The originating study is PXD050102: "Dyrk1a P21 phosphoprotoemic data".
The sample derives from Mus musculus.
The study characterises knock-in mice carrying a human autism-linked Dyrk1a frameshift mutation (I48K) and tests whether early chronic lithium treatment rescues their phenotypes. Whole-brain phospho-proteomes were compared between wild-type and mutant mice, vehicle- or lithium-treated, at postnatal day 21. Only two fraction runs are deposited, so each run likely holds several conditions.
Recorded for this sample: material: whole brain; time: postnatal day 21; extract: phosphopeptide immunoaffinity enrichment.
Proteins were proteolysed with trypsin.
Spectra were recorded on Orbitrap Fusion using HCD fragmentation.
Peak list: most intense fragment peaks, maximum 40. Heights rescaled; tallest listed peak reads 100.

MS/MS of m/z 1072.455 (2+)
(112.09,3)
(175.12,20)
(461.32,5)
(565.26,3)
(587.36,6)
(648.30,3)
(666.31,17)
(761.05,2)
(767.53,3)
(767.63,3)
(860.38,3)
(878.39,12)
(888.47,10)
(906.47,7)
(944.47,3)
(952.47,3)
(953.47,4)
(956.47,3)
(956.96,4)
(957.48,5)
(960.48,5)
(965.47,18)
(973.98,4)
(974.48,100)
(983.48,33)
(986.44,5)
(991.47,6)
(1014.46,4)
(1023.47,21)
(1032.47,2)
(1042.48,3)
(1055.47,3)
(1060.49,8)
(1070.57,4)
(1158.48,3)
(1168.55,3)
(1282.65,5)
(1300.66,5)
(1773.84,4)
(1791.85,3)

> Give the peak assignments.
112.09 = imm(R-NH3), 175.12 = y1, 461.32 = b1, 565.26 = y5, 587.36 = b3-H3PO4, 648.30 = y6-H2O, 666.31 = y6, 860.38 = y8-H2O, 878.39 = y8, 888.47 = b5-H3PO4, 986.44 = b5, 991.47 = y9, 1023.47 = precursor-H3PO4 2+, 1055.47 = b6-H3PO4, 1060.49 = y10-H3PO4, 1168.55 = b7-H3PO4

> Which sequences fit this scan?
(tmtpro)-RGS(ph)WDS(ph)LPDTSSTDR
Reliability: confident, 99%
Not ruled out: n/a

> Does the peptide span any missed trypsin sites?
n = 1; after R1.

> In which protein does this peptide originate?
Leucine rich adaptor protein 1 (Lurap1, Q9D6I9), residues 124 to 138.

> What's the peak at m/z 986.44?
The ion b5 gives the peak at m/z 986.44; it corresponds to the first 5 residues (RGSWD), charge 1+.

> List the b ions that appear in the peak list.
b1 and b5.